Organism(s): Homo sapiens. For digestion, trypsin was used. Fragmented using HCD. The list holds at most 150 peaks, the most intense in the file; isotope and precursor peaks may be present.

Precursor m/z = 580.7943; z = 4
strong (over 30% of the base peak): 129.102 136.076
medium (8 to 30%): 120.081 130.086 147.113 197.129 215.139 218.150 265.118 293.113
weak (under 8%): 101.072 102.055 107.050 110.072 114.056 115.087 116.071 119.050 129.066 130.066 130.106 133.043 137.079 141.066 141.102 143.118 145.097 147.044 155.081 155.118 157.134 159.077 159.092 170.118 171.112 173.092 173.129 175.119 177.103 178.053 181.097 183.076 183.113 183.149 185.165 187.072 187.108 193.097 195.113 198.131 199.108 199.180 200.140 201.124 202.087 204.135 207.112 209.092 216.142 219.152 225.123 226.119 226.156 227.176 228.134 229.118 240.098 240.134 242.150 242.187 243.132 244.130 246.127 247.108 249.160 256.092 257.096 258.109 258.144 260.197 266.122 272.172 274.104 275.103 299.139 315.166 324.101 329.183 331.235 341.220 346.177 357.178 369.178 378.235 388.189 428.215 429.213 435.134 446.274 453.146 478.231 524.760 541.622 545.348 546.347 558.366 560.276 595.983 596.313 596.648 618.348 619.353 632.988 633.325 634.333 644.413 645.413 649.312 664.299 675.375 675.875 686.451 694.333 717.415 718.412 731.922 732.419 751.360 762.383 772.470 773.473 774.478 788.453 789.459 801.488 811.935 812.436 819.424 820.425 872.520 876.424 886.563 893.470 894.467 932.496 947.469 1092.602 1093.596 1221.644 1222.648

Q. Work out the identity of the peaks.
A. 102.055 = a1+, 129.102 = y1-H2O+, 130.086 = y1-NH3+, 130.106 = y1-H2O+ iso1, 133.043 = Imm-C(cam), 136.076 = Imm-Y, 137.079 = Imm-Y iso1, 147.113 = y1+, 200.140 = y2-H2O+, 201.124 = y2-NH3+, 215.139 = a2+, 216.142 = a2+ iso1, 218.150 = y2+, 219.152 = y2+ iso1, 225.123 = b2-H2O+, 243.132 = b2+, 315.166 = internal KEG, 331.235 = y3+, 341.220 = internal NLI, 388.189 = b3-H2O+, 435.134 = internal EYC(cam)-H2O, 453.146 = internal EYC(cam), 478.231 = internal KEGY, 541.622 = y14+++, 558.366 = y5+, 595.983 = y15+++, 596.313 = y15+++ iso1, 596.648 = y15+++ iso2, 675.375 = y12++, 675.875 = y12++ iso1, 686.451 = y6+, 731.922 = y13++, 732.419 = y13++ iso1, 801.488 = y7+, 811.935 = y14++, 812.436 = y14++ iso1, 872.520 = y8+, 893.470 = y15++, 1092.602 = y10+, 1093.596 = y10+ iso1, 1221.644 = y11+, 1222.648 = y11+ iso1

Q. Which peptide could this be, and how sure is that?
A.
* ELYEYC(cam)IKEGYADKNLIAK: 0.99

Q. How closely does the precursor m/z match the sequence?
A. Calculation gives m/z 580.7937, hence an error of +1.0 ppm.

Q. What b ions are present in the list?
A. b2.

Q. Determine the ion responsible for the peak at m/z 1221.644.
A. Peak at m/z 1221.644, assigned y11+: the last 11 residues (EGYADKNLIAK), charge 1+.